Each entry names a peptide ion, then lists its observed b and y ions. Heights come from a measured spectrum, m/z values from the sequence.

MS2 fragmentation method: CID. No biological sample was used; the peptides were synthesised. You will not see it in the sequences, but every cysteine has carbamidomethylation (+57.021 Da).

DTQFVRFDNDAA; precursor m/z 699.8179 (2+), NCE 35
{276.119, 10} y3
{345.140, 40} b3
{390.162, 20} y4
{492.209, 90} b4
{505.189, 20} y5
{562.262, 20} b9^2
{591.277, 200} b5
{619.775, 250} b10^2
{642.304, 50} y11^2
{652.257, 100} y6
{655.294, 999} b11^2
{747.378, 180} b6
{808.358, 250} y7
{894.447, 90} b7
{907.427, 100} y8
{1009.474, 90} b8
{1054.495, 100} y9
{1123.517, 50} b9
{1238.544, 60} b10

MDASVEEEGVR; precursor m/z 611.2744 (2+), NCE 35
{175.119, 160} y1
{247.075, 90} b2
{274.187, 130} y2
{318.112, 180} b3
{331.209, 90} y3
{359.672, 50} y6^2
{405.144, 50} b4
{409.206, 30} y7^2
{452.722, 90} y8^2
{460.251, 210} y4
{488.241, 90} y9^2
{504.212, 120} b5
{545.754, 40} y10^2
{589.294, 609} y5
{633.255, 60} b6
{718.337, 659} y6
{762.297, 20} b7
{817.405, 310} y7
{891.340, 40} b8
{904.437, 300} y8
{948.362, 380} b9
{975.474, 240} y9
{1047.430, 999} b10
{1090.501, 60} y10

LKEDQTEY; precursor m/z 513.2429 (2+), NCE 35
{182.081, 380} y1
{242.186, 130} b2
{311.124, 30} y2
{358.185, 20} b6^2
{371.229, 30} b3
{412.171, 180} y3
{422.706, 280} b7^2
{456.701, 80} y7^2
{486.256, 110} b4
{540.230, 50} y4
{614.314, 230} b5
{655.257, 20} y5
{715.362, 140} b6
{784.300, 160} y6
{844.405, 999} b7
{912.395, 30} y7

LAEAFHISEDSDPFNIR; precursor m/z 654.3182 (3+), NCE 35
{185.128, 10} b2
{288.203, 30} y2
{314.171, 50} b3
{323.687, 460} y5^2
{381.201, 50} y6^2
{385.208, 40} b4
{402.246, 80} y3
{424.717, 10} y7^2
{482.230, 10} y8^2
{499.751, 40} b9^2
{532.277, 20} b5
{546.751, 10} y9^2
{549.314, 140} y4
{557.264, 160} b10^2
{590.267, 30} y10^2
{600.780, 180} b11^2
{646.367, 999} y5
{669.336, 40} b6
{706.820, 20} b13^2
{715.339, 30} y12^2
{761.394, 160} y6
{780.354, 40} b14^2
{782.420, 80} b7
{788.873, 90} y13^2
{824.392, 130} y14^2
{837.376, 10} b15^2
{848.426, 80} y7
{869.452, 70} b8
{888.913, 619} y15^2
{893.918, 30} b16^2
{924.432, 100} y16^2
{963.453, 50} y8
{998.494, 50} b9
{1092.496, 10} y9
{1113.521, 50} b10
{1200.553, 20} b11
{1315.580, 150} b12

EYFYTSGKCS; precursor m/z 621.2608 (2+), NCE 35
{266.081, 210} y2
{293.113, 170} b2
{394.175, 180} y3
{401.674, 20} y7^2
{440.182, 140} b3
{451.197, 360} y4
{475.208, 150} y8^2
{488.724, 140} b8^2
{538.229, 739} y5
{556.740, 20} y9^2
{568.740, 300} b9^2
{603.245, 729} b4
{639.277, 999} y6
{704.293, 90} b5
{791.325, 60} b6
{802.340, 629} y7
{848.346, 30} b7
{949.408, 420} y8
{976.441, 220} b8
{1136.472, 30} b9

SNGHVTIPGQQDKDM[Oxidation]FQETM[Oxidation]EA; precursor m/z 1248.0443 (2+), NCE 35
{396.163, 29} b4
{467.181, 57} y4
{495.231, 128} b5
{560.281, 86} b11^2
{596.279, 57} b6
{681.842, 57} b13^2
{709.363, 571} b7
{724.282, 29} y6
{871.350, 29} y7
{893.867, 29} y15^2
{950.409, 14} y16^2
{991.496, 29} b10
{1000.932, 29} y17^2
{1014.958, 100} b18^2
{1018.386, 57} y8
{1065.481, 57} b19^2
{1119.554, 86} b11
{1133.413, 29} y9
{1138.999, 114} b20^2
{1147.507, 114} y20^2
{1203.521, 200} b21^2
{1204.528, 128} y21^2
{1234.581, 29} b12
{1261.508, 71} y10
{1362.676, 43} b13
{1376.534, 57} y11
{1477.703, 114} b14
{1504.593, 14} y12
{1624.738, 29} b15
{1771.807, 43} b16
{1786.726, 999} y15
{1899.865, 86} b17

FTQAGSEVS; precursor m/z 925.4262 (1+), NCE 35
{377.182, 20} b3
{448.219, 30} b4
{505.241, 30} b5
{549.251, 80} y6
{592.273, 50} b6
{677.310, 90} y7
{721.315, 290} b7
{820.384, 999} b8

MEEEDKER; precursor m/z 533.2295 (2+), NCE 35
{175.119, 250} y1
{261.090, 397} b2
{274.145, 29} y4^2
{304.162, 132} y2
{390.133, 132} b3
{403.188, 588} y6^2
{432.257, 705} y3
{446.174, 88} b7^2
{467.709, 455} y7^2
{519.176, 602} b4
{547.283, 279} y4
{634.202, 323} b5
{676.326, 514} y5
{762.297, 59} b6
{805.369, 999} y6
{891.340, 191} b7
{934.411, 367} y7

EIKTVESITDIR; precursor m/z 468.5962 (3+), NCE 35
{175.119, 15} y1
{243.134, 15} b2
{252.642, 121} y4^2
{288.203, 151} y2
{309.184, 106} y5^2
{352.701, 121} y6^2
{394.213, 61} b7^2
{403.230, 182} y3
{417.222, 30} y7^2
{450.755, 409} b8^2
{501.279, 61} b9^2
{504.278, 999} y4
{558.793, 76} b10^2
{571.345, 182} b5
{581.327, 30} y10^2
{617.362, 61} y5
{637.869, 30} y11^2
{700.388, 30} b6
{704.394, 61} y6
{787.420, 61} b7

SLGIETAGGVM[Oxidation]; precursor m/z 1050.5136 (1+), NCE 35
{379.165, 60} y4
{450.202, 84} y5
{500.271, 24} b5
{551.249, 193} y6
{601.319, 48} b6
{672.356, 156} b7
{680.292, 96} y7
{729.378, 72} b8
{786.399, 169} b9
{793.376, 24} y8
{850.398, 301} y9
{885.468, 999} b10

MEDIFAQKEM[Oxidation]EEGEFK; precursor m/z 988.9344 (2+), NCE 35
{294.181, 150} y2
{376.117, 290} b3
{423.224, 30} y3
{480.245, 270} y4
{489.201, 110} b4
{507.708, 20} y8^2
{609.288, 250} y5
{636.270, 120} b5
{671.303, 70} y11^2
{707.307, 150} b6
{738.330, 140} y6
{744.837, 360} y12^2
{749.315, 20} b12^2
{777.826, 50} b13^2
{801.379, 999} y13^2
{835.365, 160} b7
{842.347, 60} b14^2
{858.893, 699} y14^2
{885.366, 270} y7
{915.882, 60} b15^2
{923.414, 60} y15^2
{963.460, 70} b8
{1014.408, 460} y8
{1092.503, 210} b9
{1142.503, 509} y9
{1239.538, 120} b10
{1270.562, 360} y10
{1341.599, 629} y11
{1368.581, 200} b11
{1488.667, 480} y12
{1497.624, 200} b12
{1554.645, 50} b13
{1601.752, 20} y13
{1683.688, 310} b14
{1716.779, 20} y14
{1830.756, 70} b15

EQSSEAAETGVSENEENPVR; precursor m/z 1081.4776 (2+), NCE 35
{371.240, 180} y3
{485.283, 150} y4
{561.215, 30} b5
{614.326, 270} y5
{615.291, 70} y11^2
{632.252, 40} b6
{703.289, 60} b7
{743.368, 110} y6
{801.374, 10} y15^2
{832.332, 150} b8
{857.411, 310} y7
{909.411, 20} y17^2
{933.380, 120} b9
{952.927, 100} y18^2
{986.454, 220} y8
{990.401, 60} b10
{1073.486, 999} y9
{1089.469, 50} b11
{1172.554, 190} y10
{1176.501, 50} b12
{1229.576, 759} y11
{1305.544, 60} b13
{1330.623, 859} y12
{1419.587, 30} b14
{1459.666, 519} y13
{1530.703, 350} y14
{1548.630, 30} b15
{1601.740, 210} y15
{1677.672, 50} b16
{1730.783, 40} y16
{1791.715, 130} b17
{1817.815, 30} y17
{1904.847, 20} y18
{1987.836, 70} b19

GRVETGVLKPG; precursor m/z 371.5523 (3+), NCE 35
{157.103, 40} b3^2
{173.092, 50} y2
{207.639, 140} y4^2
{257.173, 150} y5^2
{272.148, 90} b5^2
{285.684, 200} y6^2
{300.659, 140} b6^2
{301.187, 160} y3
{313.198, 50} b3
{336.208, 340} y7^2
{350.193, 819} b7^2
{406.735, 110} b8^2
{414.271, 999} y4
{442.241, 60} b4
{450.263, 10} y9^2
{470.782, 70} b9^2
{513.340, 130} y5
{543.289, 110} b5
{570.361, 60} y6
{600.310, 130} b6
{699.378, 50} b7